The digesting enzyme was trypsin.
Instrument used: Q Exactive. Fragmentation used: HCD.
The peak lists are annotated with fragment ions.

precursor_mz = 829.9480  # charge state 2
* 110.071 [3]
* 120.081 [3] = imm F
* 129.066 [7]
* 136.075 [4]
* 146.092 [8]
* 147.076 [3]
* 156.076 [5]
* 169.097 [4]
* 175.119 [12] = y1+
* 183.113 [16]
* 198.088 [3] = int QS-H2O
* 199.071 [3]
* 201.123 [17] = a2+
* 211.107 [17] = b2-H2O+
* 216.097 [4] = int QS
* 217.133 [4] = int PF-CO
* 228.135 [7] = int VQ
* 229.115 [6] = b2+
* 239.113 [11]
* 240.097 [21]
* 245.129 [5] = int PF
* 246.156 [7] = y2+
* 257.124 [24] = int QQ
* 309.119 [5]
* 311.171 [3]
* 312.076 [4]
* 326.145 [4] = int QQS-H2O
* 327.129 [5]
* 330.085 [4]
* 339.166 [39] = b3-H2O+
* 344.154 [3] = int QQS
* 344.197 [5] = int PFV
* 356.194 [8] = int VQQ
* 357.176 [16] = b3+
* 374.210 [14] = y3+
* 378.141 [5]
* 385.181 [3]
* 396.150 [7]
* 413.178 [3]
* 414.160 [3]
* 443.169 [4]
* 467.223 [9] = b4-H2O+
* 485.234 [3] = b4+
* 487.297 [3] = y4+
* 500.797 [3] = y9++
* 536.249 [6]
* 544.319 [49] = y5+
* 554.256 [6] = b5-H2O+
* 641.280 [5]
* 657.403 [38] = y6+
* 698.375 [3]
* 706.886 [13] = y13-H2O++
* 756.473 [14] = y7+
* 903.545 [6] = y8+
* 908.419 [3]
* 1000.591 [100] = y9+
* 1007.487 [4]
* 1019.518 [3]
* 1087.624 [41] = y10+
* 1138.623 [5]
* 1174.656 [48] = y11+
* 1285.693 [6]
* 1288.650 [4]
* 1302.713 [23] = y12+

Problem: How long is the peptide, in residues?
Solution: 15 residues.

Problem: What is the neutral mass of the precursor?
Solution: By the relation M = (m/z − 1.00728) × 2, M is 1657.881 Da.

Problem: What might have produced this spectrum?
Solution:
#1 EVQQSSPFVIGLQAR	0.99

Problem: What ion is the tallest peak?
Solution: m/z 1000.591: y9+, the last 9 residues (PFVIGLQAR), charge 1+.

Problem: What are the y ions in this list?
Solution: y1, y2, y3, y4, y5, y6, y7, y8, y9, y10, y11 and y12.

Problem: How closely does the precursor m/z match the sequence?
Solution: The error is +1.6 ppm relative to the theoretical m/z of 829.9467.

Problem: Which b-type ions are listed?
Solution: b2, b3 and b4.